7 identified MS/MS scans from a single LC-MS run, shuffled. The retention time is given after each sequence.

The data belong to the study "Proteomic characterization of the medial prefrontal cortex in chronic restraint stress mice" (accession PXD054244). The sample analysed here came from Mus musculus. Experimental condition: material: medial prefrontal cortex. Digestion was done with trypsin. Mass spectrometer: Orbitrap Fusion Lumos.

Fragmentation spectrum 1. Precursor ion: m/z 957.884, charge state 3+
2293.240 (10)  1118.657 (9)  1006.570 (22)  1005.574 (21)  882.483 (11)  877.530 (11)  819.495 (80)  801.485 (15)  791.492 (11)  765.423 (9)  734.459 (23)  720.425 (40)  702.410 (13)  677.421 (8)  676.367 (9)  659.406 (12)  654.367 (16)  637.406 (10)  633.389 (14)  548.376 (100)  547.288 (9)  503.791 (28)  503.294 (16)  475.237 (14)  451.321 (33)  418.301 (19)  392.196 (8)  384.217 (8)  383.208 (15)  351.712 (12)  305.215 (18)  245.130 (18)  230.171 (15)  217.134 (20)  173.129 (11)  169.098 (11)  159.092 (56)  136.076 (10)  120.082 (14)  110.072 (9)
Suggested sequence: (tmtpro)-ISQSVWLTVEGVPFFTVEPK(tmtpro) (confidence 0.99)
Annotation:
2293.240 (10) [none]  1118.657 (9) [b7]  1006.570 (22) [b6+i]  1005.574 (21) [b6]  882.483 (11) [none]  877.530 (11) [y5]  819.495 (80) [b5]  801.485 (15) [b5-18]  791.492 (11) [none]  765.423 (9) [none]  734.459 (23) [none]  720.425 (40) [b4]  702.410 (13) [b4-18]  677.421 (8) [y3]  676.367 (9) [none]  659.406 (12) [y3-18]  654.367 (16) [none]  637.406 (10) [none]  633.389 (14) [b3]  548.376 (100) [y2]  547.288 (9) [none]  503.791 (28) [none]  503.294 (16) [none]  475.237 (14) [none]  451.321 (33) [y1]  418.301 (19) [b1]  392.196 (8) [internal-PFF]  384.217 (8) [none]  383.208 (15) [none]  351.712 (12) [none]  305.215 (18) [cleaved tag]  245.130 (18) [internal-PF]  230.171 (15) [none]  217.134 (20) [internal-PF-28]  173.129 (11) [none]  169.098 (11) [none]  159.092 (56) [imm. W]  136.076 (10) [none]  120.082 (14) [imm. F]  110.072 (9) [none]
Retention time: 59.8 min

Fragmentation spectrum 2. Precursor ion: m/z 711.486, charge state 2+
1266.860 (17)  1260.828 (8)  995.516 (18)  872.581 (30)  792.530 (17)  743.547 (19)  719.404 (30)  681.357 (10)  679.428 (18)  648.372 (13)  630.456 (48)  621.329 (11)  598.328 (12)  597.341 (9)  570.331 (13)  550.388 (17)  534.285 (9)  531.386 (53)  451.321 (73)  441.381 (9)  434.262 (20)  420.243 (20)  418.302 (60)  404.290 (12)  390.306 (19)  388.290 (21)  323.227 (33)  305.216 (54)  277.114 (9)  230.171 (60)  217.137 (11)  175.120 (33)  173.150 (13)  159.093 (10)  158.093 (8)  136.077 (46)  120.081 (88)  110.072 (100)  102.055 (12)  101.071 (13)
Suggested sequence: (tmtpro)-LLVIEVK(tmtpro) (confidence 0.99)
Annotation:
1266.860 (17) [none]  1260.828 (8) [none]  995.516 (18) [none]  872.581 (30) [b5]  792.530 (17) [y4]  743.547 (19) [b4]  719.404 (30) [none]  681.357 (10) [none]  679.428 (18) [y3]  648.372 (13) [none]  630.456 (48) [b3]  621.329 (11) [none]  598.328 (12) [none]  597.341 (9) [none]  570.331 (13) [none]  550.388 (17) [y2]  534.285 (9) [none]  531.386 (53) [b2]  451.321 (73) [y1]  441.381 (9) [none]  434.262 (20) [none]  420.243 (20) [none]  418.302 (60) [b1]  404.290 (12) [none]  390.306 (19) [a1]  388.290 (21) [none]  323.227 (33) [none]  305.216 (54) [cleaved tag]  277.114 (9) [none]  230.171 (60) [none]  217.137 (11) [none]  175.120 (33) [none]  173.150 (13) [none]  159.093 (10) [none]  158.093 (8) [none]  136.077 (46) [none]  120.081 (88) [none]  110.072 (100) [none]  102.055 (12) [imm. E]  101.071 (13) [none]
Retention time: 48.5 min

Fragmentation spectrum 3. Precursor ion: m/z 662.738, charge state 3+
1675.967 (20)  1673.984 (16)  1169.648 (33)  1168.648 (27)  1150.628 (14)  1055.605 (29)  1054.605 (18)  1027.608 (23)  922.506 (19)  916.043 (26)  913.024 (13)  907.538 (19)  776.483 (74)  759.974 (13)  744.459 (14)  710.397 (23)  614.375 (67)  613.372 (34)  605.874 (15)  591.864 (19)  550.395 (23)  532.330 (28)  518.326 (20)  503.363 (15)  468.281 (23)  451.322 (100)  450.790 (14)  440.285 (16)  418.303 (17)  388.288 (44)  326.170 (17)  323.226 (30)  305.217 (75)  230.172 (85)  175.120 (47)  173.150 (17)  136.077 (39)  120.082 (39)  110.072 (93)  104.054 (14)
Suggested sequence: (tmtpro)-YK(tmtpro)YFPEVK(tmtpro) (confidence 0.99)
Annotation:
1675.967 (20) [none]  1673.984 (16) [none]  1169.648 (33) [none]  1168.648 (27) [none]  1150.628 (14) [none]  1055.605 (29) [none]  1054.605 (18) [none]  1027.608 (23) [none]  922.506 (19) [none]  916.043 (26) [none]  913.024 (13) [none]  907.538 (19) [none]  776.483 (74) [y4]  759.974 (13) [y7(2+)]  744.459 (14) [none]  710.397 (23) [b6-17(2+)]  614.375 (67) [none]  613.372 (34) [none]  605.874 (15) [b4(2+)]  591.864 (19) [none]  550.395 (23) [y2]  532.330 (28) [b3(2+)]  518.326 (20) [none]  503.363 (15) [none]  468.281 (23) [b1]  451.322 (100) [y1]  450.790 (14) [b2(2+)]  440.285 (16) [a1]  418.303 (17) [none]  388.288 (44) [none]  326.170 (17) [none]  323.226 (30) [none]  305.217 (75) [cleaved tag]  230.172 (85) [none]  175.120 (47) [none]  173.150 (17) [none]  136.077 (39) [imm. Y]  120.082 (39) [imm. F]  110.072 (93) [none]  104.054 (14) [none]
Retention time: 38.4 min

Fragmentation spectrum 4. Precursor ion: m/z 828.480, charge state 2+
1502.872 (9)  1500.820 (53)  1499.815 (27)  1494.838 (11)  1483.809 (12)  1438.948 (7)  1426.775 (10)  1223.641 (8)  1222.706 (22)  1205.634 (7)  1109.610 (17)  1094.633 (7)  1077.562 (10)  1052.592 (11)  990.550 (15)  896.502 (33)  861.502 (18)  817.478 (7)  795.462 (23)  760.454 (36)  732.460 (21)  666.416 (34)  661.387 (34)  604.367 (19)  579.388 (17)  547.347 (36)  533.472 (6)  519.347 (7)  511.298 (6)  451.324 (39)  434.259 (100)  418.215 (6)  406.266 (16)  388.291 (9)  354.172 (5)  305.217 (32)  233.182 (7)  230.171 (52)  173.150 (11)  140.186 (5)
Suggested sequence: (tmtpro)-EIGGVTESQK(tmtpro) (confidence 0.99)
Annotation:
1502.872 (9) [none]  1500.820 (53) [none]  1499.815 (27) [none]  1494.838 (11) [none]  1483.809 (12) [none]  1438.948 (7) [none]  1426.775 (10) [none]  1223.641 (8) [none]  1222.706 (22) [y9]  1205.634 (7) [b9]  1109.610 (17) [y8]  1094.633 (7) [none]  1077.562 (10) [b8]  1052.592 (11) [y7]  990.550 (15) [b7]  896.502 (33) [y5]  861.502 (18) [b6]  817.478 (7) [none]  795.462 (23) [y4]  760.454 (36) [b5]  732.460 (21) [a5]  666.416 (34) [y3]  661.387 (34) [b4]  604.367 (19) [b3]  579.388 (17) [y2]  547.347 (36) [b2]  533.472 (6) [none]  519.347 (7) [a2]  511.298 (6) [none]  451.324 (39) [y1]  434.259 (100) [b1]  418.215 (6) [none]  406.266 (16) [a1]  388.291 (9) [none]  354.172 (5) [none]  305.217 (32) [cleaved tag]  233.182 (7) [none]  230.171 (52) [none]  173.150 (11) [none]  140.186 (5) [none]
Retention time: 28.2 min

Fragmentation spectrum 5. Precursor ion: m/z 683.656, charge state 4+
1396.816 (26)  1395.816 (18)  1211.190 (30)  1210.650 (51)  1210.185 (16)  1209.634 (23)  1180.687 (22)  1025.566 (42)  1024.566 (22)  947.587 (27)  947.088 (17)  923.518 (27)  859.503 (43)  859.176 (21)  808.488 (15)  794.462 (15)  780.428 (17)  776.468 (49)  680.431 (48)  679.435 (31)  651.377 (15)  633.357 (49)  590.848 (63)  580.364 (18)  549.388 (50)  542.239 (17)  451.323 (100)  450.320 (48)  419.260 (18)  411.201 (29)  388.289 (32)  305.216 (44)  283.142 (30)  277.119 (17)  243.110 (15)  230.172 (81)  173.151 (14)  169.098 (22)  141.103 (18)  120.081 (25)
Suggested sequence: (tmtpro)-NVDK(tmtpro)DPVK(tmtpro)EDVEK(tmtpro) (confidence 0.99)
Annotation:
1396.816 (26) [none]  1395.816 (18) [none]  1211.190 (30) [none]  1210.650 (51) [none]  1210.185 (16) [none]  1209.634 (23) [none]  1180.687 (22) [b5]  1025.566 (42) [none]  1024.566 (22) [none]  947.587 (27) [none]  947.088 (17) [none]  923.518 (27) [none]  859.503 (43) [none]  859.176 (21) [none]  808.488 (15) [none]  794.462 (15) [y4]  780.428 (17) [none]  776.468 (49) [y8(2+)]  680.431 (48) [none]  679.435 (31) [y3]  651.377 (15) [none]  633.357 (49) [b3]  590.848 (63) [b5(2+)]  580.364 (18) [y2]  549.388 (50) [none]  542.239 (17) [none]  451.323 (100) [y1]  450.320 (48) [none]  419.260 (18) [b1]  411.201 (29) [none]  388.289 (32) [none]  305.216 (44) [cleaved tag]  283.142 (30) [none]  277.119 (17) [none]  243.110 (15) [none]  230.172 (81) [none]  173.151 (14) [none]  169.098 (22) [none]  141.103 (18) [none]  120.081 (25) [none]
Retention time: 28.4 min

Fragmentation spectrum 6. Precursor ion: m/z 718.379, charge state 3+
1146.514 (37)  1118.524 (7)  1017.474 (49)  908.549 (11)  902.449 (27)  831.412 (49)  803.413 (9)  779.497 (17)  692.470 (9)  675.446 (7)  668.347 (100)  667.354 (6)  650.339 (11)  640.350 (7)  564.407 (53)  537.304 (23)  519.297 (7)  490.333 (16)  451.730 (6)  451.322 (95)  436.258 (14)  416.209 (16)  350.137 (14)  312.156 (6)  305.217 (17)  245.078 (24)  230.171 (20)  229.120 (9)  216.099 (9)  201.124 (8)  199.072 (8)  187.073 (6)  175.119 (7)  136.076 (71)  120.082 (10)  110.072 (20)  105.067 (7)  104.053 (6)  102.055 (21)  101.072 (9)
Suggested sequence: (tmtpro)-MTMYADEVESQLK(tmtpro) (confidence 0.99)
Annotation:
1146.514 (37) [b7]  1118.524 (7) [a7]  1017.474 (49) [b6]  908.549 (11) [y5]  902.449 (27) [b5]  831.412 (49) [b4]  803.413 (9) [a4]  779.497 (17) [y4]  692.470 (9) [y3]  675.446 (7) [y3-17]  668.347 (100) [b3]  667.354 (6) [none]  650.339 (11) [b3-18]  640.350 (7) [a3]  564.407 (53) [y2]  537.304 (23) [b2]  519.297 (7) [b2-18]  490.333 (16) [none]  451.730 (6) [none]  451.322 (95) [y1]  436.258 (14) [b1]  416.209 (16) [none]  350.137 (14) [internal-YAD]  312.156 (6) [none]  305.217 (17) [cleaved tag]  245.078 (24) [internal-DE]  230.171 (20) [none]  229.120 (9) [internal-EV]  216.099 (9) [internal-SQ]  201.124 (8) [internal-EV-28]  199.072 (8) [none]  187.073 (6) [internal-AD]  175.119 (7) [none]  136.076 (71) [imm. Y]  120.082 (10) [none]  110.072 (20) [none]  105.067 (7) [none]  104.053 (6) [imm. M]  102.055 (21) [imm. E]  101.072 (9) [imm. Q]
Retention time: 49.1 min

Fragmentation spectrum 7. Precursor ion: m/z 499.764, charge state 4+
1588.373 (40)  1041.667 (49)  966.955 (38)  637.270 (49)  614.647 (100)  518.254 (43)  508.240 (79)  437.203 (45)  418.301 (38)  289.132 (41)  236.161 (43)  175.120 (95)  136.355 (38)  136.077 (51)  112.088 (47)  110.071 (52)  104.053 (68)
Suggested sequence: (tmtpro)-LREEEERLEAMMR (confidence 0.99)
Annotation:
1588.373 (40) [none]  1041.667 (49) [none]  966.955 (38) [none]  637.270 (49) [none]  614.647 (100) [none]  518.254 (43) [y8(2+)]  508.240 (79) [y4]  437.203 (45) [y3]  418.301 (38) [b1]  289.132 (41) [y2-17]  236.161 (43) [none]  175.120 (95) [y1]  136.355 (38) [none]  136.077 (51) [none]  112.088 (47) [imm. R-17]  110.071 (52) [none]  104.053 (68) [imm. M]
Retention time: 43.6 min